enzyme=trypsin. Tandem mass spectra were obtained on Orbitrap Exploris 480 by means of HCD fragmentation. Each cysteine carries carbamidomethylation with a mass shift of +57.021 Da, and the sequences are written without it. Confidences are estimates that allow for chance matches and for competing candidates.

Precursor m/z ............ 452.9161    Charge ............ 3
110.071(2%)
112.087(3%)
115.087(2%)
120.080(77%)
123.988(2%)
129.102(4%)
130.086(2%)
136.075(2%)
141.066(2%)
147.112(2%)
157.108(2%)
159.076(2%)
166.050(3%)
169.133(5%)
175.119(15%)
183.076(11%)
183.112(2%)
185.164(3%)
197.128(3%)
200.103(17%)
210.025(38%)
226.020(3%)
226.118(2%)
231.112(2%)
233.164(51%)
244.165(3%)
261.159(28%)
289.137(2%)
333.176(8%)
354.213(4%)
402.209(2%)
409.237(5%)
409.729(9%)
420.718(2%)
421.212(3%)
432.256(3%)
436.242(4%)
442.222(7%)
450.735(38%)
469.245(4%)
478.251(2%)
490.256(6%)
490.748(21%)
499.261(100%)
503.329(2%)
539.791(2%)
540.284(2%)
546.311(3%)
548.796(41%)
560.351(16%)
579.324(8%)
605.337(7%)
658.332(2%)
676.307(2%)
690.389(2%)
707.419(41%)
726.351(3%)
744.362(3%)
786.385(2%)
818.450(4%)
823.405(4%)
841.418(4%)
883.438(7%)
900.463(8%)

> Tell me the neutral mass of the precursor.
In daltons, 1355.726, from (m/z − 1.00728) × 3.

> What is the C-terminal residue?
R = arginine.

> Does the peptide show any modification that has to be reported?
No, none to report.

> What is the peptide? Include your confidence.
FLVPPQESQRR
Confidence in the match: confident, 99%
Other candidates: none found

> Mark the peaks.
175.119: y1 | 546.311: y4 | 402.209: y6(2+) | 900.463: y7 | 450.735: y7(2+) | 499.261: y8(2+) | 333.176: y8(3+) | 548.796: y9(2+) | 605.337: y10(2+) | 261.159: b2 | 157.108: y1-H2O | 658.332: y5-NH3 | 786.385: y6-NH3 | 883.438: y7-NH3 | 442.222: y7-NH3(2+) | 490.256: y8-H2O(2+) | 490.748: y8-NH3(2+) | 539.791: y9-H2O(2+) | 540.284: y9-NH3(2+) | 233.164: a2 | 169.133: VP-CO internal | 197.128: VP internal | 226.118: PQ internal | 726.351: PQESQR internal | 112.087: imm R-NH3 | 120.080: imm F